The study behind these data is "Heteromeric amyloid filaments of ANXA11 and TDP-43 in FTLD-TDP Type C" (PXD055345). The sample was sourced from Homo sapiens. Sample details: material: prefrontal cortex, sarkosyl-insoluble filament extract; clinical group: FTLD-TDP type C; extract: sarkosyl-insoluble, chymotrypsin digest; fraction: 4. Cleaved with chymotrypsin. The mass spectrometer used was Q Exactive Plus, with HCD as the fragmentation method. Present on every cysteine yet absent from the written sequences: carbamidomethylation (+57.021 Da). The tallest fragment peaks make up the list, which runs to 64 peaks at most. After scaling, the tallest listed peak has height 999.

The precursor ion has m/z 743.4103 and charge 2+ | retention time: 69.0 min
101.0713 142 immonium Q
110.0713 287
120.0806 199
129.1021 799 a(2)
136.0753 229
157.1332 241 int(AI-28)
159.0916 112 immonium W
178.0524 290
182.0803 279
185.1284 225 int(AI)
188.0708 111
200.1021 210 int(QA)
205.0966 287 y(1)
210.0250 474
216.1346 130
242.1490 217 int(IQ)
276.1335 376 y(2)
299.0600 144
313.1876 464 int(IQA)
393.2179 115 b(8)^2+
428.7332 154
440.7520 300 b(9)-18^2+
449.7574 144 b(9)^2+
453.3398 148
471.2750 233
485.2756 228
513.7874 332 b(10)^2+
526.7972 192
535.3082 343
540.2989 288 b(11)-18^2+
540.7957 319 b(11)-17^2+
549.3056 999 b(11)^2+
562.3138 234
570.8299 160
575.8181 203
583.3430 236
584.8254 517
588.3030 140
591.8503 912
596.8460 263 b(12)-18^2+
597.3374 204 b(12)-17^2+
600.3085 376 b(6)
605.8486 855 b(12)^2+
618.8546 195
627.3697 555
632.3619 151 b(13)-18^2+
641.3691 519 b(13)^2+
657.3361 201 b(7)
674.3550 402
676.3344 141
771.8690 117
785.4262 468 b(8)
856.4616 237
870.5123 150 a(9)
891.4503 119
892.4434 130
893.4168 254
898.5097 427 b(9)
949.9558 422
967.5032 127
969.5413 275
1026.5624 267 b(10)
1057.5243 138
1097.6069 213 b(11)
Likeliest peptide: GVRGTEGKIQAIAW (prob. 99%)
Formula: C66H108N20O19; Precursor error: -2.6 ppm; Bond coverage: 8 of 13; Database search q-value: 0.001; Species: Homo sapiens; Precursor neutral mass: 1484.806 Da; Order not fixed by the main ion series: G1-E6